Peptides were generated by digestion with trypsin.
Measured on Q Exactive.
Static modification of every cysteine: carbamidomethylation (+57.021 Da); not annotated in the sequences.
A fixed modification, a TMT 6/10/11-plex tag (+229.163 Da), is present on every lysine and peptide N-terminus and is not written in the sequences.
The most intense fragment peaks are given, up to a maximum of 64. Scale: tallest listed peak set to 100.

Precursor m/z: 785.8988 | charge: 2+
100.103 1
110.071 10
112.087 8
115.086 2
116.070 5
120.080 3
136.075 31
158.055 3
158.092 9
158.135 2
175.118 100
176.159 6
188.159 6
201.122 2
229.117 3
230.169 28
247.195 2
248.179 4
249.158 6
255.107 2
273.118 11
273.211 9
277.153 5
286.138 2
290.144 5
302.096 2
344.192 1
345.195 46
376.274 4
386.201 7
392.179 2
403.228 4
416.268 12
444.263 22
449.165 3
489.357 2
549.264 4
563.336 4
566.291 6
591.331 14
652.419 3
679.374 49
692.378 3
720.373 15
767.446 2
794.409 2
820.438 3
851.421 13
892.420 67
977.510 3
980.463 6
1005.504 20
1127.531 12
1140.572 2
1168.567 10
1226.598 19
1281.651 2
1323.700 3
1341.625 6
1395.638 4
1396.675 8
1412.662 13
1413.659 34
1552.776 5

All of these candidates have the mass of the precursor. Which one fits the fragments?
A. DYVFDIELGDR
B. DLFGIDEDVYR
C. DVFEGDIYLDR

C, which is DVFEGDIYLDR.

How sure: very strong
Explained peaks: 175.118 y1+ +R, 290.144 y2+ +D, 403.228 y3+ +L, 566.291 y4+ +Y, 679.374 y5+ +I, 851.421 y7+ +GD, 980.463 y8+ +E, 1127.531 y9+ +F, 1226.598 y10+ +V, 345.195 b1+ +D, 444.263 b2+ +V, 591.331 b3+ +F, 720.373 b4+ +E, 892.420 b6+ +GD, 1005.504 b7+ +I, 1168.567 b8+ +Y, 1281.651 b9+ +L, 1396.675 b10+ +D, 158.092 y1-NH3+, 273.118 y2-NH3+, 386.201 y3-NH3+, 549.264 y4-NH3+, 416.268 a2+, 563.336 a3+, 692.378 a4+, 977.510 a7+, 1140.572 a8+, 201.122 internal DI-CO, 229.117 internal DI, 249.158 internal IY-CO, 277.153 internal IY, 286.138 internal GDI, 302.096 internal EGD, 392.179 internal DIY, 449.165 internal FEGD, 112.087 imm(R-NH3), 120.080 imm(F), 136.075 imm(Y), 230.169 tag ion